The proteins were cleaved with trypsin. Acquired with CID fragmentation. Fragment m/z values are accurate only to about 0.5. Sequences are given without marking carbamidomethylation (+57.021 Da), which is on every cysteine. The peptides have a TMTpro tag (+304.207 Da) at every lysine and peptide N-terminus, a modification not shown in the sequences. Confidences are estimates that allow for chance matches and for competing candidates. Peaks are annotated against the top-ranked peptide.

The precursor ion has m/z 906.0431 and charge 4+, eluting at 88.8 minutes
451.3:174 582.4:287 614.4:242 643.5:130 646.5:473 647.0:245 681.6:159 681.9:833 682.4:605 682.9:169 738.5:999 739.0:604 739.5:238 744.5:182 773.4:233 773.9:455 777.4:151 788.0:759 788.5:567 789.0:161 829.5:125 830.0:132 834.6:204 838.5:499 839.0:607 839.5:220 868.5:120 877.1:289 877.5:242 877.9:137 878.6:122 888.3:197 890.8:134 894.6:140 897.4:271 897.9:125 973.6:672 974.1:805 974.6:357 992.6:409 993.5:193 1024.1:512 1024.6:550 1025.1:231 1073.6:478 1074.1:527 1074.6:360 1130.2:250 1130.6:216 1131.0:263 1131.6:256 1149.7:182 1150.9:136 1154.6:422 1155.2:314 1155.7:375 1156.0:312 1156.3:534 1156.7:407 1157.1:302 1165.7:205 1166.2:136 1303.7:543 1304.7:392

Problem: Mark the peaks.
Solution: 451.3: y1, 582.4: b5^2, 614.4: y2, 646.5: b6^2, 681.9: b7^2, 738.5: b8^2, 777.4: y3, 788.0: b9^2, 829.5: b10-H2O^2, 838.5: b10^2, 868.5: y9^2, 877.5: b16^3, 894.6: a3, 973.6: y11^2, 992.6: y5, 993.5: y5+i, 1024.1: y12^2, 1073.6: y13^2, 1130.2: y14^2, 1150.9: b13-H2O^2, 1165.7: y15^2, 1303.7: y8, 1304.7: y8+i

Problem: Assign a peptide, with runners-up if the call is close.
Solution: KANLQQAIVTPLKPVDNTYYK - almost certain, 99%

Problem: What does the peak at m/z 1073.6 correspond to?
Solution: m/z 1073.6 is assigned as y13^2, that is, the last 13 residues (VTPLKPVDNTYYK), charge 2+.

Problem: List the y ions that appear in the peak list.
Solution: y1, y2, y3, y5, y8, y9, y11, y12, y13, y14 and y15.

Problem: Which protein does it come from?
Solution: Targeting protein for Xklp2 (TPX2, Q9ULW0), residues 63 to 83.